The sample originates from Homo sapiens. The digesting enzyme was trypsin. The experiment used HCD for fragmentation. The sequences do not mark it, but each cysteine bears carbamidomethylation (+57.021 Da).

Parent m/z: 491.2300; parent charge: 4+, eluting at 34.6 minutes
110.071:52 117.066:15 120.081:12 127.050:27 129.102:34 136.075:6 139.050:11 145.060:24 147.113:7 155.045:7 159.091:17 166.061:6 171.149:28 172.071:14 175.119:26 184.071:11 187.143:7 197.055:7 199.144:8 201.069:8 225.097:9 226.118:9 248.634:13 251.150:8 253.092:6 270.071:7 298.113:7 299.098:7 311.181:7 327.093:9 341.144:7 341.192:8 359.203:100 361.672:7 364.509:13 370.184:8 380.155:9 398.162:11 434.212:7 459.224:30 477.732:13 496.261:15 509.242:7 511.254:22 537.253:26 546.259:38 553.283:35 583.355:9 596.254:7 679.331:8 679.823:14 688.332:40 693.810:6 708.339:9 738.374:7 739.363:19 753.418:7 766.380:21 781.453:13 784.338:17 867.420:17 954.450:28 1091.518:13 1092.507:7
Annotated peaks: y1 +R = 175.119, y3 +PS = 359.203, y4 +H = 496.261, y4²⁺ = 248.634, y5 +G = 553.283, y6 +W = 739.363, y6²⁺ = 370.184, y8 +GA = 867.420, y8²⁺ = 434.212, y9 +S = 954.450, y9²⁺ = 477.732, y10 +H = 1091.518, y10²⁺ = 546.259, y10³⁺ = 364.509, y13²⁺ +GNI = 688.332, y13³⁺ = 459.224, y15²⁺ +GV = 766.380, y15³⁺ = 511.254, b2 +GS = 145.060, y3-H2O = 341.192, y6-NH3²⁺ = 361.672, y10-H2O²⁺ = 537.253, y13-H2O²⁺ = 679.331, y13-NH3²⁺ = 679.823, b2-H2O = 127.050, b3-H2O = 184.071, b4-H2O = 298.113, b4-NH3 = 299.098, a2 = 117.066, internal GN = 172.071, internal HS = 225.097, internal IH = 251.150, imm(H) = 110.071, imm(W) = 159.091
Possible sequences:
- GSGNN[+0.9840]GVGNIHSGAWGHPSR (0.80)
- GSGN[+0.9840]NGVGNIHSGAWGHPSR (0.10)
- GSGNNGVGNIHSGAWGHPSR isolated at M+1 (0.05)
Protein's organism: Homo sapiens